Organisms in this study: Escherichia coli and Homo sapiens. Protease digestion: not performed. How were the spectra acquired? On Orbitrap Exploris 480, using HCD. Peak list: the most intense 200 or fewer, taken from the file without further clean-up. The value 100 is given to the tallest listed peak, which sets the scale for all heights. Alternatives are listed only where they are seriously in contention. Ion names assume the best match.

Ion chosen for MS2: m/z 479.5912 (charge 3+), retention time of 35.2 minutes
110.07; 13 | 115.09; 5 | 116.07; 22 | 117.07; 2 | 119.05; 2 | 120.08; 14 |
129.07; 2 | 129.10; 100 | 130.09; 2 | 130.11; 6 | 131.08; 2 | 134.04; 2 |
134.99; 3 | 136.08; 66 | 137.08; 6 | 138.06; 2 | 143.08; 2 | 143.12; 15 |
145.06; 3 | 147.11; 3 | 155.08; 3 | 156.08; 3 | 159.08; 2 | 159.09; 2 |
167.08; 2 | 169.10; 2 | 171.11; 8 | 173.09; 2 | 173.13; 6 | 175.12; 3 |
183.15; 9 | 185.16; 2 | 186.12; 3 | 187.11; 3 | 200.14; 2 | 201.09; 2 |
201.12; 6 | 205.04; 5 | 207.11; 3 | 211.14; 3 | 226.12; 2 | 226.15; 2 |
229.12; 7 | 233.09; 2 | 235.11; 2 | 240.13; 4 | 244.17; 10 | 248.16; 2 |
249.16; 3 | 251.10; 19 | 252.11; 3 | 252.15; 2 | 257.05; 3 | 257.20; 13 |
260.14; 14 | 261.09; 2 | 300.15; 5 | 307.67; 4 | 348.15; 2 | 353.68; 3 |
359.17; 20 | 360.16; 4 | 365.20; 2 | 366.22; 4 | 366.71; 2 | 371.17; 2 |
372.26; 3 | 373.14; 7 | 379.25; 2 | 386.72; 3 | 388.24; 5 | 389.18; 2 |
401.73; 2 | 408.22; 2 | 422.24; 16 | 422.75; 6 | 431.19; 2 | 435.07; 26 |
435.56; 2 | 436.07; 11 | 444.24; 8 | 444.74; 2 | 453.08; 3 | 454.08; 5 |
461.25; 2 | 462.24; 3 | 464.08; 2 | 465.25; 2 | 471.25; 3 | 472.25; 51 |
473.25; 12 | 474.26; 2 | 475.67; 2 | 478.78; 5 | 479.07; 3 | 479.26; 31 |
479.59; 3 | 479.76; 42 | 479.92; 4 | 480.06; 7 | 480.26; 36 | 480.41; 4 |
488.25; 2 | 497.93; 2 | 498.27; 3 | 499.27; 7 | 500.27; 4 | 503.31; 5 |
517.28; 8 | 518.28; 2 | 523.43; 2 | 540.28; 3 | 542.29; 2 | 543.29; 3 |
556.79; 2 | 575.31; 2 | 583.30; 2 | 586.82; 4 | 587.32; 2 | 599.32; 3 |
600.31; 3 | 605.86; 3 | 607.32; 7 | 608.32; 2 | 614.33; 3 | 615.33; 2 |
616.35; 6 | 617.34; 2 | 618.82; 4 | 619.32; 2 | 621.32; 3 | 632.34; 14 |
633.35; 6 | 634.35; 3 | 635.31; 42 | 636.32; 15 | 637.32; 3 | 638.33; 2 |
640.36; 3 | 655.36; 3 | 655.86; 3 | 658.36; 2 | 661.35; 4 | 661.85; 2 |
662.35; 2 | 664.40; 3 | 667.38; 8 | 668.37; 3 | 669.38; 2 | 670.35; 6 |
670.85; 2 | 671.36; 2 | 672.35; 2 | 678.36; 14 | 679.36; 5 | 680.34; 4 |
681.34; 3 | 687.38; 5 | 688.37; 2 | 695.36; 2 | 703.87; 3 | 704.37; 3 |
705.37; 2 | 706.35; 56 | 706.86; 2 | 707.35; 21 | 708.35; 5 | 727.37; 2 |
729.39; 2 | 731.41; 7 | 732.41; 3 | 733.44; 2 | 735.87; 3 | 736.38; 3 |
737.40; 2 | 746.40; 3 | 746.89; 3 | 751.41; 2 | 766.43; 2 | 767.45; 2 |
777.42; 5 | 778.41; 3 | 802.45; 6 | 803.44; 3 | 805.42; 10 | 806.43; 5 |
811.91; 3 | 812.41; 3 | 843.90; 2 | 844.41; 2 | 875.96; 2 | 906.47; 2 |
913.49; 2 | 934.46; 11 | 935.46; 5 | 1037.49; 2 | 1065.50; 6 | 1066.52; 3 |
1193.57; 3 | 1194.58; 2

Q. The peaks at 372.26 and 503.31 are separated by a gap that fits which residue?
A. Between the peaks lies a gap of 131.05, matching methionine (M), for which the residue mass is 131.04.

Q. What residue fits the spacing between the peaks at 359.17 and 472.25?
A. The match is leucine or isoleucine (L/I): gap 113.08, residue mass 113.08.

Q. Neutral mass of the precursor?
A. (m/z − 1.00728) × 3 = 1435.752 Da.

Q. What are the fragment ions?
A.
- 116.07: y1
- 136.08: imm. Y
- 137.08: imm. Y iso1
- 143.12: int(AV-CO)
- 171.11: int(AV)
- 201.12: int(DL-CO)
- 226.15: y2-H2O
- 229.12: int(DL)
- 233.09: int(EM-CO)
- 244.17: y2
- 252.15: y4^2+
- 257.20: int(KK)
- 260.14: int(MK)
- 261.09: int(EM)
- 300.15: int(AVE)
- 307.67: y5-H2O^2+
- 353.68: b6^2+
- 359.17: b3
- 372.26: y3
- 388.24: int(MKK)
- 389.18: int(EMK)
- 401.73: y7^2+
- 431.19: int(AVEM)
- 472.25: b4
- 473.25: b4 iso1
- 474.26: b4 iso2
- 503.31: y4
- 517.28: int(EMKK)
- 607.32: a5
- 608.32: a5 iso1
- 614.33: y5-H2O
- 632.34: y5
- 633.35: y5 iso1
- 634.35: y5 iso2
- 635.31: b5
- 636.32: b5 iso1
- 637.32: b5 iso2
- 661.35: b11^2+
- 678.36: a6
- 679.36: a6 iso1
- 706.35: b6
- 707.35: b6 iso1
- 708.35: b6 iso2
- 731.41: y6
- 732.41: y6 iso1
- 777.42: a7
- 802.45: y7
- 805.42: b7
- 806.43: b7 iso1
- 906.47: a8
- 934.46: b8
- 935.46: b8 iso1
- 1065.50: b9

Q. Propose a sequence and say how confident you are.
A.
1) RSDLYAVEMKKP - secure

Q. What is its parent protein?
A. Omega-amidase NIT2 (NIT2, Q9NQR4, Homo sapiens), residues 265 to 276.